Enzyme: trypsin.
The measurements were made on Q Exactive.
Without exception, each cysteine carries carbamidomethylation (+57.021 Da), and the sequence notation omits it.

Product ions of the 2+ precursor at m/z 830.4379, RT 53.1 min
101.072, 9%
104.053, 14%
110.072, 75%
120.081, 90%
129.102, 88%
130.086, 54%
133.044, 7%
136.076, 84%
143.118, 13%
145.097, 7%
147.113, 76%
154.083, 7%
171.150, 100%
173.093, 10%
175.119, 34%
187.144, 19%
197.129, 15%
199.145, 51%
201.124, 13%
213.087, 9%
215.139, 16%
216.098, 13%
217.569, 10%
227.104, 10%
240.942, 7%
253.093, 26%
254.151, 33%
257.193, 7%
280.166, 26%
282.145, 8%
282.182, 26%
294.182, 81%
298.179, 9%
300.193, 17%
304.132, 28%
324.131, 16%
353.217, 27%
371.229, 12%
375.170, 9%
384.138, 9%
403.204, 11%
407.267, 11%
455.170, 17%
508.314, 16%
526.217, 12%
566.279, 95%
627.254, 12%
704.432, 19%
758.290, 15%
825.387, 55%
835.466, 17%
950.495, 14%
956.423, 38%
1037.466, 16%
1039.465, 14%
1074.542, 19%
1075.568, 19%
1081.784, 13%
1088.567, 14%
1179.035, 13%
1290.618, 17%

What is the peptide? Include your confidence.
#1 VVTAMAHDMPVTLFK | 99%

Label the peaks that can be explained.
ion	m/z
immonium M	104.053
immonium H	110.072
immonium F	120.081
y1-H2O	129.102
y1-NH3	130.086
int(TA-CO)	145.097
y1	147.113
a2	171.150
int(TA)	173.093
int(TL-CO)	187.144
int(PV)	197.129
b2	199.145
int(VT)	201.124
int(TL)	215.139
int(HD)	253.093
int(PVT-H2O)	280.166
b3-H2O	282.182
y2	294.182
int(PVT)	298.179
b3	300.193
int(TAM)	304.132
int(AHD)	324.131
b4-H2O	353.217
b4	371.229
int(TAMA)	375.170
int(VTAM)	403.204
y3	407.267
int(MAHD)	455.170
y4	508.314
y6	704.432
b8	825.387
y7	835.466
y8	950.495
b9	956.423

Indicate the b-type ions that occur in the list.
b2, b3, b4, b8 and b9.

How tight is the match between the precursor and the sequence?
Error in ppm: +5.3 (calculated m/z 830.4335).

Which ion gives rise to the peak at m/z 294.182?
Identity of m/z 294.182: y2 - the last 2 residues (FK), charge 1+.

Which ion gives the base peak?
What appears at m/z 171.150 is a2, namely the first 2 residues (VV), charge 1+, minus CO.